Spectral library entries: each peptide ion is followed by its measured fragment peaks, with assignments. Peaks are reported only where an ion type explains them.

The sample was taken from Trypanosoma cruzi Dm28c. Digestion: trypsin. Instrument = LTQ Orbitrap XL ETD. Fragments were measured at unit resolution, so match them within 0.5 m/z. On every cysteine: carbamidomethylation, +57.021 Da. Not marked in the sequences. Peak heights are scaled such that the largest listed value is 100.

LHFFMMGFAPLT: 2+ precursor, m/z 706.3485
312.2	15	y3-H2O+
330.2	43	y3+
383.2	4	y4-H2O+
401.2	13	y4+
587.3	5	y6-H2O+
590.3	25	b10++
605.3	6	y6+
676.3	18	b5+
677.5	4	b5+ 13C
736.4	6	y7+
807.4	23	b6+
808.6	7	b6+ 13C
864.3	5	b7+
1011.5	26	b8+
1012.4	14	b8+ 13C
1082.5	100	b9+
1083.5	55	b9+ 13C
1143.5	5	y10-H2O+
ID confidence: 0.99

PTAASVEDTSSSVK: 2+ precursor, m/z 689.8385
252.1	13	b3-H2O+
270.1	11	b3+
313.1	9	a4+
341.2	16	b4+
410.2	9	b5-H2O+
420.2	21	y4+
428.2	8	b5+
507.2	10	y5+
509.2	17	b6-H2O+
510.3	7	b6-H2O+ 13C
527.3	10	b6+
590.3	9	y6-H2O+
608.3	27	y6+
609.3	10	y6+ 13C
641.4	11	y13++
656.3	65	b7+
657.4	22	b7+ 13C
723.3	29	y7+
724.4	9	y7+ 13C
771.2	10	b8+
852.3	100	y8+
853.3	25	y8+ 13C
951.4	41	y9+
952.4	19	y9+ 13C
1020.3	7	y10-H2O+
1038.4	78	y10+
1039.4	27	y10+ 13C
1109.5	38	y11+
1110.4	15	y11+ 13C
1180.5	43	y12+
1181.4	27	y12+ 13C
1281.5	13	y13+
1282.5	8	y13+ 13C
ID confidence: 0.99